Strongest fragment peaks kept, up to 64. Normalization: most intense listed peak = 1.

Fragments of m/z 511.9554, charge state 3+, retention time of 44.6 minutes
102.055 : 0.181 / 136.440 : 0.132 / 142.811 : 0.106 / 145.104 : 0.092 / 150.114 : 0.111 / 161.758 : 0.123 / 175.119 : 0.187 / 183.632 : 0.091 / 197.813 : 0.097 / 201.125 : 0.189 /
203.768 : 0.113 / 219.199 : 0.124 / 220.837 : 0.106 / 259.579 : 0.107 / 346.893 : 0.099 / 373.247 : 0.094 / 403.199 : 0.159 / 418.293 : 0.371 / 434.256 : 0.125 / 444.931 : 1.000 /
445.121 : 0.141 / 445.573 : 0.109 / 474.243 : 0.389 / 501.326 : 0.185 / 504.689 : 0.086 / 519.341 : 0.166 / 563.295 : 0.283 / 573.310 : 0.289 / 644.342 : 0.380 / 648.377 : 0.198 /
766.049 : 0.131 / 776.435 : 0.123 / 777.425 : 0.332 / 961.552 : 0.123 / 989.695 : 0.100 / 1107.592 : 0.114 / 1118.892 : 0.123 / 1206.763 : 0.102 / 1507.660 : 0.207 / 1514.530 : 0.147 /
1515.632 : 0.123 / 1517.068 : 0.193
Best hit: [iTRAQ8plex]-LTEELAVANNR
Est. probability: 99%
Mods: an iTRAQ 8-plex tag on the N-terminus | Molecular formula: C58[13C]7H112N19[15N]O22 | Calculated monoisotopic mass: 1532.8465 Da | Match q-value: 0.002 | Observed mass: 1532.844 Da | Order not fixed by the main ion series: none
Ion assignments: 175.119: y1, 403.199: y3, 474.243: y4, 573.310: y5, 644.342: y6, 418.293: b1, 519.341: b2, 648.377: b3, 777.425: b4, 961.552: b6, 501.326: b2-H2O, 102.055: immonium E

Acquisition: The sample material stems from Rattus rattus. Recorded for this sample: material: INS-1E insulinoma cells; strain: INS-1E. Digestion enzyme: trypsin. For these measurements the instrument was LTQ Orbitrap Velos and fragmentation was done by HCD.